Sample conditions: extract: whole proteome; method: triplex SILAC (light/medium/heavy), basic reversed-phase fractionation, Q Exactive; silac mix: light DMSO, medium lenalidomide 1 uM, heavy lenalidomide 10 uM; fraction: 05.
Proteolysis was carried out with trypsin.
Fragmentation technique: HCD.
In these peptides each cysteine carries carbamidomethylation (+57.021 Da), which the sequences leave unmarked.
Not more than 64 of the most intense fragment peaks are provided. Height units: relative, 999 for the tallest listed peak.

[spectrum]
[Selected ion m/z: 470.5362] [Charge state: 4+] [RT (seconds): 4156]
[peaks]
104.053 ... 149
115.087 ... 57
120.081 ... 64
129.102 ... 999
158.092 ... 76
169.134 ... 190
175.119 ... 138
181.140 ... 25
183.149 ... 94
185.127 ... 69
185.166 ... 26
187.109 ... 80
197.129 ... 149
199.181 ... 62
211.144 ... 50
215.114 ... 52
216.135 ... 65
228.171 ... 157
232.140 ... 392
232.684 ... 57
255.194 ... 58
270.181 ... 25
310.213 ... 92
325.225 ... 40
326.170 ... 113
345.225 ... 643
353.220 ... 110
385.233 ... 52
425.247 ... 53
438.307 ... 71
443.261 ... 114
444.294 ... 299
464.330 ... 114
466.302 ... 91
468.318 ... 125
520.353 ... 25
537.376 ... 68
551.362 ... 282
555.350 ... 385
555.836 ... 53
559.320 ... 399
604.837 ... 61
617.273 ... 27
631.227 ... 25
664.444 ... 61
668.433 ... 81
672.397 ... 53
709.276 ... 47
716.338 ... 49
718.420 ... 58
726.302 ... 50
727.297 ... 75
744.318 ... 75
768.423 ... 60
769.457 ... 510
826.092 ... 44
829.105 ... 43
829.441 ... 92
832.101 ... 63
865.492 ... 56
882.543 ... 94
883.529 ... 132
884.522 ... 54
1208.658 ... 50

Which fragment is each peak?
y1 = 175.119, y2 = 232.140, y3 = 345.225, y4 = 444.294, y5 = 559.320, y7 = 769.457, y7 2+ = 385.233, y8 = 882.543, b2 = 228.171, b3 = 325.225, b5 = 537.376, b10 2+ = 555.836, b13 2+ = 718.420, y1-NH3 = 158.092, y2-NH3 = 215.114, b2-NH3 = 211.144, b5-NH3 = 520.353, internal-PV-CO = 169.134, internal-PV = 197.129, internal-SK = 216.135, internal-VLG = 270.181, internal-PVL = 310.213, internal-PLD = 326.170, internal-KPVL = 438.307, internal-NSKL = 443.261, Imm-M = 104.053

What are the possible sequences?
VKPVLMNSKLPLDVLGR, probability 0.98

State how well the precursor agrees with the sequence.
m/z (calc) = 470.5354; error = +1.7 ppm.

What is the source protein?
Epidermal growth factor receptor substrate 15-like 1 (EPS15L1, Q9UBC2), residues 150 to 166.

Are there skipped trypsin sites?
1, on the C-terminal side of K9.

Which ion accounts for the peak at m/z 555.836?
m/z 555.836 = b10 2+; the first 10 residues (VKPVLMNSKL), charge 2+.